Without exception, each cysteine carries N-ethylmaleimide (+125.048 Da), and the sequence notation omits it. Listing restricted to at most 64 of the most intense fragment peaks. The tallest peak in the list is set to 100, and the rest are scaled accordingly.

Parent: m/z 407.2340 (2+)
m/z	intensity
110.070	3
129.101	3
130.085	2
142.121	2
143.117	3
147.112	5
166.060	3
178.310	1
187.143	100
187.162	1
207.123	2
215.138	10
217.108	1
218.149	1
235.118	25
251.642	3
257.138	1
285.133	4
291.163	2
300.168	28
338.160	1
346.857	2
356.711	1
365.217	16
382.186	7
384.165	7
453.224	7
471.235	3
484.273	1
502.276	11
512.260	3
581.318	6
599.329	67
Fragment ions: 147.112 y1 +K; 218.149 y2 +A; 365.217 y3 +F; 502.276 y4 +H; 251.642 y4++; 599.329 y5 +P; 300.168 y5++; 356.711 y6++ +L; 215.138 b2 +TL; 129.101 y1-H2O; 130.085 y1-NH3; 187.143 a2; 207.123 int(PH-CO); 235.118 int(PH); 257.138 int(HF-CO); 285.133 int(HF); 382.186 int(PHF); 453.224 int(PHFA); 110.070 imm H
Hits:
* TLPHFAK (confidence 99%)
Theoretical neutral mass: 812.4545 Da
Precursor neutral mass: 812.453 Da

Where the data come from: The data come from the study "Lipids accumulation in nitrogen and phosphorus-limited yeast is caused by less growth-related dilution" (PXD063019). The study's record names Yarrowia lipolytica and Rhodotorula toruloides. Conditions of this sample: strain: IFO0880; material: cells; method: label-free data-dependent acquisition, Orbitrap Fusion Lumos. Digestion protease: trypsin. The data were collected using HCD fragmentation.